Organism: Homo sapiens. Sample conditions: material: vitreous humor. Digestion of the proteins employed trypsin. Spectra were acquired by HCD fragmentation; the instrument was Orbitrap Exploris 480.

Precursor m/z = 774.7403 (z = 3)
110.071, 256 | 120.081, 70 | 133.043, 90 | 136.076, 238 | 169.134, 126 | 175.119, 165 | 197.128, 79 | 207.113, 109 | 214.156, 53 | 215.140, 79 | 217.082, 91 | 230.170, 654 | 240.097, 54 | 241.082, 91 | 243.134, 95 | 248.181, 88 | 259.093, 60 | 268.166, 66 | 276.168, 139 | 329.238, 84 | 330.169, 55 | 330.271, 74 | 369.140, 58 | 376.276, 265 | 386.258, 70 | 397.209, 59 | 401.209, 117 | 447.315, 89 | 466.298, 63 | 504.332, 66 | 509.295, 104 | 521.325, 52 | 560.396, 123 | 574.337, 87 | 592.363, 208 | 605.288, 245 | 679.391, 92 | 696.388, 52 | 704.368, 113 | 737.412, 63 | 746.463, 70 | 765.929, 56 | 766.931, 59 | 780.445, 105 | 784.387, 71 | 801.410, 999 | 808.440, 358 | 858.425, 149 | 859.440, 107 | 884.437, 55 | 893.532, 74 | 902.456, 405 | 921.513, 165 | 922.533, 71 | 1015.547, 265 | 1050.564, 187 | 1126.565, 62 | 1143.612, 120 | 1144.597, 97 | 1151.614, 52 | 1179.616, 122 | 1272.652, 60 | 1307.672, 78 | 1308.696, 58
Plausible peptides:
  AYK(tmt)SELEEQLTPVAEETR | 99%
Molecular formula: C98[13C]4H165N24[15N]O36
Backbone bonds with an ion: 13 of 17
From protein: Apolipoprotein E (APOE, P02649)
Position in protein: 91-108
Organism: Homo sapiens
Measured neutral mass: 2321.199 Da
Explained peaks: 801.410 = y7, 230.170 = whole tag, 902.456 = y8, 808.440 = b5, 1015.547 = y9, 605.288 = y5, 136.076 = imm(Y), 592.363 = b3, 1050.564 = b7, 921.513 = b6, 175.119 = y1, 276.168 = y2, 169.134 = internal PV-CO, 1179.616 = b8, 1143.612 = y10, 401.209 = y7(2+), 704.368 = y6, 207.113 = a2, 780.445 = a5, 243.134 = internal EL, 679.391 = b4, 241.082 = internal EE-H2O, 217.082 = internal SE, 574.337 = internal K(tmt)SE, 197.128 = internal PV, 215.140 = internal LT, 1307.672 = b9, 893.532 = a6, 784.387 = y7-NH3, 268.166 = internal PVA, 1126.565 = y10-NH3, 1272.652 = y11, 259.093 = internal EE, 397.209 = internal PVAE, 884.437 = y8-H2O, 521.325 = internal YK(tmt), 1151.614 = a8